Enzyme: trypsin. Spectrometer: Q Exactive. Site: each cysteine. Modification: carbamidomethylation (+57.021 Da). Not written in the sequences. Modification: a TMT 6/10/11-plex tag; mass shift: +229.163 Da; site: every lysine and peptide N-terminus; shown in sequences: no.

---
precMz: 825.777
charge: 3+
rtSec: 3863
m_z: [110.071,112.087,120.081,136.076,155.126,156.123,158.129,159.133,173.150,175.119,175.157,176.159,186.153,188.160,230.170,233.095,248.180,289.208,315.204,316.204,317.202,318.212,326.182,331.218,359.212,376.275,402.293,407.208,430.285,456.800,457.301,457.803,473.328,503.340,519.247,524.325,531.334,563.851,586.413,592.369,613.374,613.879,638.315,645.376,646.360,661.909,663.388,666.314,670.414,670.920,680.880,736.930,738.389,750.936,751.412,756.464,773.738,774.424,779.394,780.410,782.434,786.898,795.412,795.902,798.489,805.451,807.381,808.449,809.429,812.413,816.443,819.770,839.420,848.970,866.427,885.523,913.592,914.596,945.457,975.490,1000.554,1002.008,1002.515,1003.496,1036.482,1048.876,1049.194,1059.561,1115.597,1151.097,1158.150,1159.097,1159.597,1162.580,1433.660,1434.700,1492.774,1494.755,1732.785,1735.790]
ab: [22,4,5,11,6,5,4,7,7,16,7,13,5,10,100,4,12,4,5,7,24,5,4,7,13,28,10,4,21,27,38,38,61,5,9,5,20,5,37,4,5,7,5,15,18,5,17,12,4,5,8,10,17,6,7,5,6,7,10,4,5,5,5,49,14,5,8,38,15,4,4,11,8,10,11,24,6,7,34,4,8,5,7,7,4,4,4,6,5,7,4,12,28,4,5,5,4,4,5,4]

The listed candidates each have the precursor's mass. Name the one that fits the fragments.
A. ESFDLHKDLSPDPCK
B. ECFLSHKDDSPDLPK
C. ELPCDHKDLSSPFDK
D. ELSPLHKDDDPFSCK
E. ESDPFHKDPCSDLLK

ECFLSHKDDSPDLPK, choice B.

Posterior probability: 99%
Peak annotations: 376.28 [y1] | 473.33 [y2] | 586.41 [y3] | 798.49 [y5] | 885.52 [y6] | 1000.55 [y7] | 1115.60 [y8] | 736.93 [y9²⁺] | 805.45 [y10²⁺] | 848.97 [y11²⁺] | 359.21 [b1] | 519.25 [b2] | 666.31 [b3] | 779.39 [b4] | 866.43 [b5] | 1003.50 [b6] | 680.88 [b7²⁺] | 738.39 [b8²⁺] | 795.90 [b9²⁺] | 839.42 [b10²⁺] | 945.46 [b12²⁺] | 1002.01 [b13²⁺] | 786.90 [b9-H2O²⁺] | 331.22 [a1] | 638.32 [a3] | 975.49 [a6] | 819.77 [prec-H2O³⁺] | 110.07 [immonium H] | 120.08 [immonium F] | 230.17 [intact tag] | 1002.52 [b13²⁺ iso1]